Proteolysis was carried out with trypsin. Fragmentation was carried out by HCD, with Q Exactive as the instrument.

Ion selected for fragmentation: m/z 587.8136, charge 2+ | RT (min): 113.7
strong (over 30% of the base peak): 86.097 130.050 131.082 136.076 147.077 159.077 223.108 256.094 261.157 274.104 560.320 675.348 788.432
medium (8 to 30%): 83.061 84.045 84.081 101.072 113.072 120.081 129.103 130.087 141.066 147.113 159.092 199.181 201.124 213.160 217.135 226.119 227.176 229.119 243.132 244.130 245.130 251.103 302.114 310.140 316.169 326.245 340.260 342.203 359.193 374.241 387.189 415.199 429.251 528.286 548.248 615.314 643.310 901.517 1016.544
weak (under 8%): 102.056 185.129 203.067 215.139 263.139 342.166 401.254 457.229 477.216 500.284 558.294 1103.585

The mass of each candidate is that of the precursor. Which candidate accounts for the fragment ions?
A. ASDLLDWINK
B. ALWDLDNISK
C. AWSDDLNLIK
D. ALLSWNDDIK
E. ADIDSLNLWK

A: ASDLLDWINK. The b and y ions that match come to 12 for A, 3 for B, 2 for C, 3 for D and 3 for E.

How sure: almost certain
Ions assigned: 84.081 is imm K-NH3 | 86.097 is imm L/I | 129.103 is y1-H2O | 130.087 is y1-NH3 | 131.082 is a2 | 141.066 is b2-H2O | 147.113 is y1 | 159.077 is b2 | 159.092 is imm W | 199.181 is internal-LL-CO | 201.124 is internal-DL-CO | 203.067 is internal-SD | 227.176 is internal-LL | 229.119 is internal-DL | 244.130 is y2-NH3 | 256.094 is b3-H2O | 261.157 is y2 | 274.104 is b3 | 302.114 is internal-DW | 342.203 is internal-DLL | 359.193 is a4 | 374.241 is y3 | 387.189 is b4 | 415.199 is internal-LDW | 457.229 is internal-DLLD | 528.286 is internal-LLDW | 560.320 is y4 | 675.348 is y5 | 788.432 is y6 | 901.517 is y7 | 1016.544 is y8 | 1103.585 is y9